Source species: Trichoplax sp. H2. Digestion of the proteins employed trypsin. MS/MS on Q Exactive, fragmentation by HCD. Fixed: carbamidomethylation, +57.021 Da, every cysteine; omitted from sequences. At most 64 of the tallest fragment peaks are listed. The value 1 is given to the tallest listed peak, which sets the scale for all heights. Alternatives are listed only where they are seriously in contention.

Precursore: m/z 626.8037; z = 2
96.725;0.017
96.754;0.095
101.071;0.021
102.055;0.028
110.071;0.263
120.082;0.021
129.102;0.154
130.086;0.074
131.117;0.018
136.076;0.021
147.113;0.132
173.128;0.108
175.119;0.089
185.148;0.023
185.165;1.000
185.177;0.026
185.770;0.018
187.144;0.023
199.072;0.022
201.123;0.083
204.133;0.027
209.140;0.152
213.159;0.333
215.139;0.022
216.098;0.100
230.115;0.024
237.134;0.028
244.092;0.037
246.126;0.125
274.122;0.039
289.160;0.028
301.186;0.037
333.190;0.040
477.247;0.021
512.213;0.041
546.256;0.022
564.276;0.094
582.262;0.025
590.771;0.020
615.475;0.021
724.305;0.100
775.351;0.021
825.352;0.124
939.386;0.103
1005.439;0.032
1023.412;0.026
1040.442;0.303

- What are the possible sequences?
  1) LVTNTCSGSWK | 99%

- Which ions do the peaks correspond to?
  [(185.165, "a2"), (213.159, "b2"), (1040.442, "y9"), (129.102, "y1-H2O"), (147.113, "y1"), (825.352, "y7"), (173.128, "internal VT-CO"), (939.386, "y8"), (216.098, "internal TN"), (724.305, "y6"), (564.276, "y5"), (201.123, "internal VT"), (130.086, "y1-NH3"), (512.213, "y9-NH3++"), (333.190, "y2"), (1023.412, "y9-NH3"), (477.247, "y4")]

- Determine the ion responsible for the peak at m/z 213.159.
  That peak, m/z 213.159, is b2: the first 2 residues (LV), charge 1+.

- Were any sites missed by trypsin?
  The peptide contains none.

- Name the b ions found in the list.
  b2.